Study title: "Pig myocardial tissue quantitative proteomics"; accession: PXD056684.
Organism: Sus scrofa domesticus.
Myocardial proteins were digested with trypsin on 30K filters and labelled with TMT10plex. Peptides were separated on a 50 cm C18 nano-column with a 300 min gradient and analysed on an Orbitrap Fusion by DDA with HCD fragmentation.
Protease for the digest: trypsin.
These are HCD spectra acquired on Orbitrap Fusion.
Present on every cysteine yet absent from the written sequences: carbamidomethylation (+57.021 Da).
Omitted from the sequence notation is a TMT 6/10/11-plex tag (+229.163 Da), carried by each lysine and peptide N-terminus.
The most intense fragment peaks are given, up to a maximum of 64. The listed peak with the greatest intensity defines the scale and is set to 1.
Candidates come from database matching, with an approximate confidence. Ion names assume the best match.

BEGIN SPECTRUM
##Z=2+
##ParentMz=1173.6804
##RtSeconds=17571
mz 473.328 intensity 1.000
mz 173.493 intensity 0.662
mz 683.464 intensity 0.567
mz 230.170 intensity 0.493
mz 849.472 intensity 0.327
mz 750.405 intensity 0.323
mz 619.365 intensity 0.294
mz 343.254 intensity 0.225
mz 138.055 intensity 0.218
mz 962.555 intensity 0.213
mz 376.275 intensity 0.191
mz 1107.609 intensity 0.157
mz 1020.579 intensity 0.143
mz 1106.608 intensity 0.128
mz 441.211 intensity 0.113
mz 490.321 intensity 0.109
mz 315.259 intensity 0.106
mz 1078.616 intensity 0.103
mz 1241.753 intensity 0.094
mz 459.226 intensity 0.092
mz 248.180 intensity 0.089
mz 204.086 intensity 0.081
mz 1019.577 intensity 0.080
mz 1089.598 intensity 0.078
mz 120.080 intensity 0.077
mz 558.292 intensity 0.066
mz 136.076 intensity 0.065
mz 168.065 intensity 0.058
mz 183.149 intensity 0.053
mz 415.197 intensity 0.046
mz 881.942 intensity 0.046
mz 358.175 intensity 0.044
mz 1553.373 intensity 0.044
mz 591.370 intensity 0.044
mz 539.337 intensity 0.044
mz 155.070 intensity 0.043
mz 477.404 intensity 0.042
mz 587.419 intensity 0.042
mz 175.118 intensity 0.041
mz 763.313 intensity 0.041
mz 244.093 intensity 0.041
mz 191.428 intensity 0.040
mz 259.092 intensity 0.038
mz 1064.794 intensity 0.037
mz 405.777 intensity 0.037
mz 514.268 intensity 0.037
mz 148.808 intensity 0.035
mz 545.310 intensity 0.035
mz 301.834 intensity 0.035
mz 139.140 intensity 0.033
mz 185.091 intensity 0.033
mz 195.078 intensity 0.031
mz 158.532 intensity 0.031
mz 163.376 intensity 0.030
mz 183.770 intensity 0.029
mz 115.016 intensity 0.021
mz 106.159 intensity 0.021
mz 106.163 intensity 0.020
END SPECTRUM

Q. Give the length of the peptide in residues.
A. Number of residues: 17.

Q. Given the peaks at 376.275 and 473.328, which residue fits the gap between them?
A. The observed gap, 97.053, agrees with the residue mass of proline (P), 97.053.

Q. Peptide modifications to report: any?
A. No, none to report.

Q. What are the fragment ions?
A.
y1 376.275
y2 473.328
y4 683.464
b1 343.254
b2 490.321
b3 619.365
b4 750.405
b5 849.472
b6 962.555
b7 1019.577
b8 1106.608
a1 315.259
a3 591.370
a8 1078.616
internal SP 185.091
internal PPY 358.175
internal PPYT 459.226
internal PPYTV 558.292
imm F 120.080
imm Y 136.076
tag ion 230.170
b8 M+1 1107.609

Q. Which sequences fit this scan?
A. LFEMVLGSPPYTVPLPK (99%)

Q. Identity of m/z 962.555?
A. The peak at m/z 962.555 is the ion b6, which here means the first 6 residues (LFEMVL), charge 1+.

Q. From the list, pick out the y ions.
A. y1, y2 and y4.

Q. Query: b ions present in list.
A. b1, b2, b3, b4, b5, b6, b7 and b8.